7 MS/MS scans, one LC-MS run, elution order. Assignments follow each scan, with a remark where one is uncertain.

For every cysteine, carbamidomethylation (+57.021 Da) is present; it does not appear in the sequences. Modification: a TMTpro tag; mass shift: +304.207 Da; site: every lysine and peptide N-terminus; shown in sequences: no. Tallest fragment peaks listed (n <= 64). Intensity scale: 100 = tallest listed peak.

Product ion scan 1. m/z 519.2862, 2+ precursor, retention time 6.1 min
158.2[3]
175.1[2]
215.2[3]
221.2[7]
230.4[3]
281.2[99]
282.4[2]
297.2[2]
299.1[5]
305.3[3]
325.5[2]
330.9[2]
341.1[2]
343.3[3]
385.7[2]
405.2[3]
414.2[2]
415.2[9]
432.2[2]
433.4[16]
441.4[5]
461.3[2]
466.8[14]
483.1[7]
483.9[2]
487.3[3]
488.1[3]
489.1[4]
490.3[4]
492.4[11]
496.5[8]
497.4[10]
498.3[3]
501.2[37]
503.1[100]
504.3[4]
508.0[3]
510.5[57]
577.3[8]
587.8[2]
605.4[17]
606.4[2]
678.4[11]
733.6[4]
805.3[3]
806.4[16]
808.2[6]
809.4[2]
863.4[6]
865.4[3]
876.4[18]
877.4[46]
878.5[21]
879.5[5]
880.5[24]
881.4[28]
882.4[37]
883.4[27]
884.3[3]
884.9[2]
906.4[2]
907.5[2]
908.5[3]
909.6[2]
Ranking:
1. QGSTQGR, secure, 98%
Precursor mass error: -0.7 ppm | Matched intensity: 20% | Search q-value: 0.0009
Explained peaks:
158.2[3] ?
175.1[2] y_1
215.2[3] y_2-NH3
221.2[7] ?
230.4[3] ?
281.2[99] ?
282.4[2] ?
297.2[2] ?
299.1[5] ?
305.3[3] ?
325.5[2] ?
330.9[2] ?
341.1[2] ?
343.3[3] y_3-NH3
385.7[2] ?
405.2[3] a_1
414.2[2] ?
415.2[9] ?
432.2[2] ?
433.4[16] b_1
441.4[5] ?
461.3[2] y_4
466.8[14] ?
483.1[7] ?
483.9[2] ?
487.3[3] ?
488.1[3] ?
489.1[4] ?
490.3[4] ?
492.4[11] ?
496.5[8] ?
497.4[10] ?
498.3[3] ?
501.2[37] ?
503.1[100] ?
504.3[4] ?
508.0[3] ?
510.5[57] precursor-H2O^2
577.3[8] b_3
587.8[2] ?
605.4[17] y_6
606.4[2] y_6 iso1
678.4[11] b_4
733.6[4] ?
805.3[3] ?
806.4[16] b_5
808.2[6] ?
809.4[2] ?
863.4[6] b_6
865.4[3] ?
876.4[18] ?
877.4[46] ?
878.5[21] ?
879.5[5] ?
880.5[24] ?
881.4[28] ?
882.4[37] ?
883.4[27] ?
884.3[3] ?
884.9[2] ?
906.4[2] ?
907.5[2] ?
908.5[3] ?
909.6[2] ?

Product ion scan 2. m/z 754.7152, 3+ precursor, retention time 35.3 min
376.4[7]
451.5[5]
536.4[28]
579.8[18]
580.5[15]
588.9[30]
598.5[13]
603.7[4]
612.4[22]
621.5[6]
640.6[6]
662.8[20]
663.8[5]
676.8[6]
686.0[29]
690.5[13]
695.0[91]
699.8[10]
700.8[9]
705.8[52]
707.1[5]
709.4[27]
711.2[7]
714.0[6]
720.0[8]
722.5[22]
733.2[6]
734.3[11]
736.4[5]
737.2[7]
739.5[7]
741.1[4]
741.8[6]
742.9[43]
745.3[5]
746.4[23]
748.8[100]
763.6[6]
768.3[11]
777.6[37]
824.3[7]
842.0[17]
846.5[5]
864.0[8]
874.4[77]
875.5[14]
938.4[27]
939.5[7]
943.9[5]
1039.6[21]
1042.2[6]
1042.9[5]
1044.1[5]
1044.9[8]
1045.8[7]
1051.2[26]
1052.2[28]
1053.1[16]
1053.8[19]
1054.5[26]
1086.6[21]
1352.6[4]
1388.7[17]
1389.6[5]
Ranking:
1. ACPLQPDHTNDEKE, secure, 99%
Precursor mass error: -0.3 ppm | Matched intensity: 67% | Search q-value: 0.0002
Explained peaks:
376.4[7] b_1
451.5[5] ?
536.4[28] b_2
579.8[18] y_7-H2O^2
580.5[15] y_2
588.9[30] y_7^2
598.5[13] ?
603.7[4] ?
612.4[22] b_8^2
621.5[6] ?
640.6[6] ?
662.8[20] b_9^2
663.8[5] ?
676.8[6] ?
686.0[29] y_9-H2O^2
690.5[13] ?
695.0[91] y_9^2
699.8[10] ?
700.8[9] ?
705.8[52] b_13^3
707.1[5] ?
709.4[27] y_3
711.2[7] ?
714.0[6] ?
720.0[8] b_10^2
722.5[22] ?
733.2[6] ?
734.3[11] ?
736.4[5] ?
737.2[7] ?
739.5[7] ?
741.1[4] ?
741.8[6] ?
742.9[43] ?
745.3[5] ?
746.4[23] b_4
748.8[100] precursor-H2O^3
763.6[6] ?
768.3[11] b_11-H2O^2
777.6[37] b_11^2
824.3[7] y_4
842.0[17] b_12^2
846.5[5] a_5
864.0[8] y_12^2
874.4[77] b_5
875.5[14] b_5 iso1
938.4[27] y_5
939.5[7] y_5 iso1
943.9[5] y_13^2
1039.6[21] y_6
1042.2[6] ?
1042.9[5] ?
1044.1[5] ?
1044.9[8] ?
1045.8[7] ?
1051.2[26] ?
1052.2[28] ?
1053.1[16] ?
1053.8[19] ?
1054.5[26] ?
1086.6[21] b_7
1352.6[4] ?
1388.7[17] y_9
1389.6[5] y_9 iso1

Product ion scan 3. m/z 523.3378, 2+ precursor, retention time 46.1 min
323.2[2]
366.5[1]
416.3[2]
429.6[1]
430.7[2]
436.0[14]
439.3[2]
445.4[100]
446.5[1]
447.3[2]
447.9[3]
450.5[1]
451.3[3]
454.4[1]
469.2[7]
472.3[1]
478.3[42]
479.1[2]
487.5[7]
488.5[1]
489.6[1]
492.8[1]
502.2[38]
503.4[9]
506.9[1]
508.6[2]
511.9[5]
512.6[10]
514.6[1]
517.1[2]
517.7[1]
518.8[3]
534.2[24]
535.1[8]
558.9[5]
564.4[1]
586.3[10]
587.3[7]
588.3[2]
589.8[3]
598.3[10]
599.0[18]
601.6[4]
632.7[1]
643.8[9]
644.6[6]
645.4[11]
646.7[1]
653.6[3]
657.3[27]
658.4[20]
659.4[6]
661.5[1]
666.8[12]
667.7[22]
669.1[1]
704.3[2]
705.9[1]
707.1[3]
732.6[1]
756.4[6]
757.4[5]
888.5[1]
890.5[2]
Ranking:
1. AAPTLLR, favoured, 80%
Explained peaks:
323.2[2] ?
366.5[1] ?
416.3[2] ?
429.6[1] ?
430.7[2] ?
436.0[14] ?
439.3[2] ?
445.4[100] ?
446.5[1] ?
447.3[2] b_2
447.9[3] ?
450.5[1] ?
451.3[3] ?
454.4[1] ?
469.2[7] ?
472.3[1] ?
478.3[42] ?
479.1[2] ?
487.5[7] ?
488.5[1] ?
489.6[1] ?
492.8[1] ?
502.2[38] y_4
503.4[9] ?
506.9[1] ?
508.6[2] ?
511.9[5] ?
512.6[10] ?
514.6[1] ?
517.1[2] ?
517.7[1] ?
518.8[3] ?
534.2[24] ?
535.1[8] ?
558.9[5] ?
564.4[1] ?
586.3[10] ?
587.3[7] ?
588.3[2] ?
589.8[3] ?
598.3[10] ?
599.0[18] y_5
601.6[4] ?
632.7[1] ?
643.8[9] ?
644.6[6] ?
645.4[11] b_4
646.7[1] ?
653.6[3] ?
657.3[27] ?
658.4[20] ?
659.4[6] ?
661.5[1] ?
666.8[12] ?
667.7[22] ?
669.1[1] ?
704.3[2] ?
705.9[1] ?
707.1[3] ?
732.6[1] ?
756.4[6] ?
757.4[5] ?
888.5[1] ?
890.5[2] ?

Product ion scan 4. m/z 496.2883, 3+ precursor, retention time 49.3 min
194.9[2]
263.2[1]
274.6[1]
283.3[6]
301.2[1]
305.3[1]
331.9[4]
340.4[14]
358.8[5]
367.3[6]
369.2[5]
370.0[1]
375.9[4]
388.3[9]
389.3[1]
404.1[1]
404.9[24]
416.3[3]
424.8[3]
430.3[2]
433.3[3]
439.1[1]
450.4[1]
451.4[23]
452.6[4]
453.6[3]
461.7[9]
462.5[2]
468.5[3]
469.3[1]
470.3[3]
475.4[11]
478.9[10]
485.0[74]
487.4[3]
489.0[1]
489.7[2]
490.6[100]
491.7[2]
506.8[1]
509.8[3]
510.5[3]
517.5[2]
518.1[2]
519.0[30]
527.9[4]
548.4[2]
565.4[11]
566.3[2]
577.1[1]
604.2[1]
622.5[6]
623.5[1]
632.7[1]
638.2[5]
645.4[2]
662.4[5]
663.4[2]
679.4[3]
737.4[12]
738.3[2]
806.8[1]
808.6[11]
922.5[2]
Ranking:
1. AVFDANNK, secure, 99%
Precursor mass error: -0.4 ppm | Matched intensity: 60% | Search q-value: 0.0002
Explained peaks:
194.9[2] ?
263.2[1] ?
274.6[1] ?
283.3[6] y_2^2
301.2[1] ?
305.3[1] ?
331.9[4] ?
340.4[14] y_3^2
358.8[5] ?
367.3[6] ?
369.2[5] b_4^2
370.0[1] ?
375.9[4] y_4^2
388.3[9] ?
389.3[1] ?
404.1[1] ?
404.9[24] b_5^2
416.3[3] ?
424.8[3] ?
430.3[2] ?
433.3[3] ?
439.1[1] ?
450.4[1] ?
451.4[23] y_1
452.6[4] y_1 iso1
453.6[3] ?
461.7[9] b_6^2
462.5[2] ?
468.5[3] ?
469.3[1] ?
470.3[3] ?
475.4[11] b_2
478.9[10] ?
485.0[74] ?
487.4[3] ?
489.0[1] ?
489.7[2] ?
490.6[100] precursor-H2O^3
491.7[2] ?
506.8[1] ?
509.8[3] b_7-H2O^2
510.5[3] ?
517.5[2] ?
518.1[2] ?
519.0[30] b_7^2
527.9[4] ?
548.4[2] ?
565.4[11] y_2
566.3[2] y_2 iso1
577.1[1] ?
604.2[1] ?
622.5[6] b_3
623.5[1] b_3 iso1
632.7[1] ?
638.2[5] ?
645.4[2] ?
662.4[5] ?
663.4[2] ?
679.4[3] y_3
737.4[12] b_4
738.3[2] b_4 iso1
806.8[1] ?
808.6[11] b_5
922.5[2] ?

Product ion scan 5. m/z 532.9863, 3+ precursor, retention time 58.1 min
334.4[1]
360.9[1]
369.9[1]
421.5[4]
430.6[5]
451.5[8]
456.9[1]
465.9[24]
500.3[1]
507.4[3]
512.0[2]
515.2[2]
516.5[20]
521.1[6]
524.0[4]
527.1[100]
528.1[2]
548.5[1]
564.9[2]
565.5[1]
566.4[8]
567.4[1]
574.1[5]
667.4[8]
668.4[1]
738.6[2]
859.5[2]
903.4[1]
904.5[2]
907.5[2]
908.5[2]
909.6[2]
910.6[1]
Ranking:
1. SLGPSLATDK, probable, 90%
Precursor mass error: -0.6 ppm | Matched intensity: 85% | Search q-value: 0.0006
Explained peaks:
334.4[1] ?
360.9[1] ?
369.9[1] ?
421.5[4] b_6-H2O^2
430.6[5] b_6^2
451.5[8] y_1
456.9[1] ?
465.9[24] b_7^2
500.3[1] ?
507.4[3] b_8-H2O^2
512.0[2] ?
515.2[2] ?
516.5[20] b_8^2
521.1[6] ?
524.0[4] ?
527.1[100] precursor-H2O^3
528.1[2] ?
548.5[1] ?
564.9[2] b_9-H2O^2
565.5[1] ?
566.4[8] y_2
567.4[1] y_2 iso1
574.1[5] b_9^2
667.4[8] y_3
668.4[1] y_3 iso1
738.6[2] y_4
859.5[2] ?
903.4[1] ?
904.5[2] ?
907.5[2] ?
908.5[2] ?
909.6[2] ?
910.6[1] ?

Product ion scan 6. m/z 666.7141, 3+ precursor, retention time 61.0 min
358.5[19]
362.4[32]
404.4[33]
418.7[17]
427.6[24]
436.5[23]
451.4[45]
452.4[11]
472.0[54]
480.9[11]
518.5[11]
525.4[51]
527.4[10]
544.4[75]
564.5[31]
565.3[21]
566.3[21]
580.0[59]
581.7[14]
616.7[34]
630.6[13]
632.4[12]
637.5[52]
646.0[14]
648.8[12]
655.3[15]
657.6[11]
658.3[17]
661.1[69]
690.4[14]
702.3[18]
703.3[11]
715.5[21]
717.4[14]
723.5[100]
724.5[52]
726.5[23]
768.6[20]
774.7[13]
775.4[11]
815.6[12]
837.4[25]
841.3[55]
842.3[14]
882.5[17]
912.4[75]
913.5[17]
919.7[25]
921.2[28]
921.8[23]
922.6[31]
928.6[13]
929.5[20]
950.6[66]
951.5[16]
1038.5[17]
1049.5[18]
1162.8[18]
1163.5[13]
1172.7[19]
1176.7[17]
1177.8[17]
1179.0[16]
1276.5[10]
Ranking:
1. VVLVSSASDIPVQSHR, secure, 99%
Precursor mass error: -1.3 ppm | Matched intensity: 27% | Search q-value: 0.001
Explained peaks:
358.5[19] ?
362.4[32] y_6^2
404.4[33] b_1
418.7[17] ?
427.6[24] ?
436.5[23] ?
451.4[45] ?
452.4[11] ?
472.0[54] ?
480.9[11] ?
518.5[11] ?
525.4[51] ?
527.4[10] y_4
544.4[75] ?
564.5[31] ?
565.3[21] ?
566.3[21] ?
580.0[59] ?
581.7[14] ?
616.7[34] b_3
630.6[13] ?
632.4[12] ?
637.5[52] ?
646.0[14] ?
648.8[12] ?
655.3[15] ?
657.6[11] ?
658.3[17] ?
661.1[69] precursor-H2O^3
690.4[14] ?
702.3[18] ?
703.3[11] ?
715.5[21] b_4
717.4[14] ?
723.5[100] y_6
724.5[52] y_6 iso1
726.5[23] ?
768.6[20] ?
774.7[13] ?
775.4[11] ?
815.6[12] ?
837.4[25] ?
841.3[55] ?
842.3[14] ?
882.5[17] ?
912.4[75] b_15^2
913.5[17] ?
919.7[25] ?
921.2[28] ?
921.8[23] ?
922.6[31] ?
928.6[13] ?
929.5[20] ?
950.6[66] ?
951.5[16] ?
1038.5[17] y_9
1049.5[18] ?
1162.8[18] b_9
1163.5[13] ?
1172.7[19] ?
1176.7[17] ?
1177.8[17] ?
1179.0[16] ?
1276.5[10] ?

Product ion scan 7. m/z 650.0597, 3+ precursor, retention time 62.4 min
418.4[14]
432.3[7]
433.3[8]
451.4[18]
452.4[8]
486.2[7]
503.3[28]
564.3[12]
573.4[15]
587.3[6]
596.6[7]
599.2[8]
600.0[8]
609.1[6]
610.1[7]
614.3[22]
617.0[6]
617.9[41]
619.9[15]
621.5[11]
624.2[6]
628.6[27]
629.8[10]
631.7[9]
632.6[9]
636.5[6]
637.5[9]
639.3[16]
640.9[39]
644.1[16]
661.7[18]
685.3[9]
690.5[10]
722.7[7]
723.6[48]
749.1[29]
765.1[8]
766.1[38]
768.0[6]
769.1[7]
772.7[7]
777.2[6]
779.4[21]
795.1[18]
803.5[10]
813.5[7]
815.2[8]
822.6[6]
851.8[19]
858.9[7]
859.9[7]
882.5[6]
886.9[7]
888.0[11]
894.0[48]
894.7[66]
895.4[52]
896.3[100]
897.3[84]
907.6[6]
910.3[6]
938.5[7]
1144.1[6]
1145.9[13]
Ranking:
1. IGTNLPLKPCAR, probable, 95%
Precursor mass error: -0.6 ppm | Matched intensity: 17% | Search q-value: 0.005
Explained peaks:
418.4[14] b_1
432.3[7] ?
433.3[8] ?
451.4[18] ?
452.4[8] ?
486.2[7] ?
503.3[28] y_4
564.3[12] ?
573.4[15] y_7^2
587.3[6] ?
596.6[7] ?
599.2[8] ?
600.0[8] ?
609.1[6] ?
610.1[7] ?
614.3[22] ?
617.0[6] ?
617.9[41] ?
619.9[15] ?
621.5[11] ?
624.2[6] ?
628.6[27] ?
629.8[10] ?
631.7[9] ?
632.6[9] ?
636.5[6] ?
637.5[9] ?
639.3[16] ?
640.9[39] ?
644.1[16] precursor-H2O^3
661.7[18] ?
685.3[9] ?
690.5[10] b_4
722.7[7] ?
723.6[48] b_8^2
749.1[29] ?
765.1[8] ?
766.1[38] y_11^2
768.0[6] ?
769.1[7] ?
772.7[7] ?
777.2[6] ?
779.4[21] ?
795.1[18] ?
803.5[10] b_5
813.5[7] ?
815.2[8] ?
822.6[6] ?
851.8[19] ?
858.9[7] ?
859.9[7] ?
882.5[6] ?
886.9[7] ?
888.0[11] b_11^2
894.0[48] ?
894.7[66] ?
895.4[52] ?
896.3[100] ?
897.3[84] ?
907.6[6] ?
910.3[6] ?
938.5[7] ?
1144.1[6] ?
1145.9[13] ?

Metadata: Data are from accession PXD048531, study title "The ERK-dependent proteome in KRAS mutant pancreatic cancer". The sample comes from Homo sapiens. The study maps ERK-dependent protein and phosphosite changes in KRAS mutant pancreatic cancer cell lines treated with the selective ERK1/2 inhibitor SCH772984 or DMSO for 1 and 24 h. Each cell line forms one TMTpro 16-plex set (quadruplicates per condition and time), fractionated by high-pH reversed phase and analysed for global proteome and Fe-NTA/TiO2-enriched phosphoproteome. Conditions of this sample: material: cultured cells; health: pancreatic ductal adenocarcinoma (KRAS mutant); extract: total peptides (global proteome); multiplexed conditions: SCH772984 1 uM vs vehicle (DMSO), 1 h and 24 h; fraction: 8. The proteins underwent trypsin digestion. Instrument: Orbitrap Fusion Lumos; fragmentation: CID. The fragment scans are low resolution (about ±0.5 m/z).